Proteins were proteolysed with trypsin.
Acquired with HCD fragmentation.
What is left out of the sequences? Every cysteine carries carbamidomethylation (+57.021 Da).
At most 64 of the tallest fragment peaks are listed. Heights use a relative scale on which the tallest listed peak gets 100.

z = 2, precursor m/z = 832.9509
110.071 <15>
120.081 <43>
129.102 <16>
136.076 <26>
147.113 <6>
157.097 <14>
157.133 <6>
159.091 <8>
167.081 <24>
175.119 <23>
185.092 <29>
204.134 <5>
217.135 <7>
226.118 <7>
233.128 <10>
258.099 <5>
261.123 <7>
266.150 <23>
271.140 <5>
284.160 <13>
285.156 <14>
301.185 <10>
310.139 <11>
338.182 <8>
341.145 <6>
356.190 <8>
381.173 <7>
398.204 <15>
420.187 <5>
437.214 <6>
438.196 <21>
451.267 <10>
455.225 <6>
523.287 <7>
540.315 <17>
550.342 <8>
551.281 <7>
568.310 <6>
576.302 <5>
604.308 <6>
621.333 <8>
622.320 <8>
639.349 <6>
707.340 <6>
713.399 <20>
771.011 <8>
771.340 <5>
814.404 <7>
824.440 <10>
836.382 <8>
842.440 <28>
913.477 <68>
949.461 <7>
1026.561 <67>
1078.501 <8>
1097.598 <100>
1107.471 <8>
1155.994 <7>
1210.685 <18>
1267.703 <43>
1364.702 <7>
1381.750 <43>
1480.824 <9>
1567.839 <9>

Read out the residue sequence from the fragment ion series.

For the precursor at m/z 832.9509 in charge state 2+, the neutral mass is 1663.887 Da.

From the C-terminus, the y series, with water plus one proton (19.018) as its origin:
y1 175.119: +156.101 = R
y2 338.182: +163.063 = Y
y3 451.267: +113.085 = L/I
y5 713.399: +262.132 = maybe V + Y; order not shown
y6 842.440: +129.041 = E
y7 913.477: +71.037 = A
y8 1026.561: +113.084 = L/I
y9 1097.598: +71.037 = A
y10 1210.685: +113.087 = L/I
y11 1267.703: +57.018 = G
y12 1381.750: +114.047 = N
y13 1480.824: +99.074 = V
y14 1567.839: +87.015 = S
What is left from the last y ion to MH+: 97.06 = P

b series (read from the N-terminus; start 1.007, a proton):
b2 185.092: +184.085 = maybe P + S; order not shown
b3 284.160: +99.068 = V
b4 398.204: +114.044 = N
b5 455.225: +57.021 = G
b6 568.310: +113.085 = L/I
b7 639.349: +71.039 = A

That gives PSVNGLALAE<gap 262.132>LYR; these steps do not settle the rest. Each L may be isoleucine.

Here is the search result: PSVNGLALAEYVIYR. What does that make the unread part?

YV accounts for the 262.132 gap (calc. 262.132).
Whole peptide: calculated 1663.893 Da, measured 1663.887.

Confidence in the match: 99%
Annotated peaks:
136.076 → immonium Y
157.097 → a2
167.081 → b2-H2O
175.119 → y1
185.092 → b2
266.150 → b3-H2O
271.140 → internal-VNG
284.160 → b3
285.156 → internal-NGL
338.182 → y2
381.173 → b4-NH3
398.204 → b4
437.214 → b5-H2O
438.196 → b5-NH3
451.267 → y3
455.225 → b5
540.315 → a6
551.281 → b6-NH3
568.310 → b6
621.333 → b7-H2O
622.320 → b7-NH3
639.349 → b7
713.399 → y5
824.440 → precursor-NH3^2
842.440 → y6
913.477 → y7
1026.561 → y8
1097.598 → y9
1210.685 → y10
1267.703 → y11
1381.750 → y12
1480.824 → y13
1567.839 → y14